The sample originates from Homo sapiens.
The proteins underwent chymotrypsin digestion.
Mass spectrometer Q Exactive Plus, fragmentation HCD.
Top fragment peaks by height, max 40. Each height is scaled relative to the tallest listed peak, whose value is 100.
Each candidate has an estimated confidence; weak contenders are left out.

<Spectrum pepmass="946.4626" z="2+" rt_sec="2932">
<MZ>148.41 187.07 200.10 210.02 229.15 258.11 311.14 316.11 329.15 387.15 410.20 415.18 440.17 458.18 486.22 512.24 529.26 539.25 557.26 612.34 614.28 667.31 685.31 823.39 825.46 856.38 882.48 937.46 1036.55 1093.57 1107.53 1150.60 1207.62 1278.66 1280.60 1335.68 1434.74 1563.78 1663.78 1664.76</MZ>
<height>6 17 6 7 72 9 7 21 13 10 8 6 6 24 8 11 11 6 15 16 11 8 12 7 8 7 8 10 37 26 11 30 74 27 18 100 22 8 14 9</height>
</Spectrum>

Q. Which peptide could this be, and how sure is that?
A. AAGEEVGAGGGPGGGRPGAGTPL, probability 99%

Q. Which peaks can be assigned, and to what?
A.
229.15: y2+
612.34: y7+
825.46: y9+
882.48: y10+
1036.55: y12+
1093.57: y13+
1150.60: y14+
1207.62: y15+
1278.66: y16+
1335.68: y17+
1434.74: y18+
1563.78: y19+
200.10: b3+
329.15: b4+
458.18: b5+
557.26: b6+
614.28: b7+
685.31: b8+
856.38: b11+
1280.60: b16+
1663.78: b21+
311.14: b4-H2O+
539.25: b6-H2O+
667.31: b8-H2O+
823.39: b21-H2O++
529.26: a6+
937.46: precursor-H2O++
187.07: int(GE)
258.11: int(AGE)
316.11: int(GEE)
387.15: int(AGEE)
415.18: int(GEEV)